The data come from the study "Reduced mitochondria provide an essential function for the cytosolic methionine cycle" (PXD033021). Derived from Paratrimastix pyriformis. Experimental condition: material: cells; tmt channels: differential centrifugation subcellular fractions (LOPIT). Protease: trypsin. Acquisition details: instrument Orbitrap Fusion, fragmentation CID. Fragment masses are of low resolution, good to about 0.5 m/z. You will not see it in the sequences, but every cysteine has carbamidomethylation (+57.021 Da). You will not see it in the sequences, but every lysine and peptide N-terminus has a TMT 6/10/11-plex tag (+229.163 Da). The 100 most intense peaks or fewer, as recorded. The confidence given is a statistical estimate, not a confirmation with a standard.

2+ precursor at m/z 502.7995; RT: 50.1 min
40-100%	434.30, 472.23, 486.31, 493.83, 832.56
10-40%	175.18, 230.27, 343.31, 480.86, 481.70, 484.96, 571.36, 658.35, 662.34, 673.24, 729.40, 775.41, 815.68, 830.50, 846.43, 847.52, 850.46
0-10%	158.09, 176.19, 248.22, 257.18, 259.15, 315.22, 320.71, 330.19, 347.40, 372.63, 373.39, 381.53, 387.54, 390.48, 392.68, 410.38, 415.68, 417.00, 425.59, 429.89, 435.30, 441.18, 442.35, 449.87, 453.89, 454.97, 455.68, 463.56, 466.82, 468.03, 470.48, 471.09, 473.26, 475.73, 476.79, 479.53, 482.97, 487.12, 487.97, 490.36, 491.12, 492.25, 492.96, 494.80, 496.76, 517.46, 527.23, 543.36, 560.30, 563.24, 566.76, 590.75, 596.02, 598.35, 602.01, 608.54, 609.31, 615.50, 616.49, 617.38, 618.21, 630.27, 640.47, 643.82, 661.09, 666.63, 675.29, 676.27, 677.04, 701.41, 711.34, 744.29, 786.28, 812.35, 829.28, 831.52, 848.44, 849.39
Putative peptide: IVESATR - very high, 99%
Elemental formula: C40[13C]4H78N11[15N]O14
Calculated mass: 1003.5865 Da
Precursor mass error: -2.0 ppm
Share of listed intensity explained: 32%
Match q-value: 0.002
From protein: Xenotropic and polytropic retrovirus receptor 1 (PAPYR_2052, A0ABQ8UTS3)
Species: Paratrimastix pyriformis
Measured neutral mass: 1003.584 Da
Labelled peaks: 493.83 p-H2O++ | 434.30 y_4+ | 571.36 b_3+ | 662.34 y_6+ | 729.40 b_5+ | 830.50 b_6+ | 343.31 b_1+ | 658.35 b_4+ | 175.18 y_1+ | 315.22 a_1+ | 442.35 b_2+ | 563.24 y_5+ | 259.15 y_2-NH3+ | 711.34 b_5-H2O+ | 640.47 b_4-H2O+ | 158.09 y_1-NH3+ | 330.19 y_3-NH3+ | 543.36 a_3+ | 831.52 b_6+ 13C | 435.30 y_4+ 13C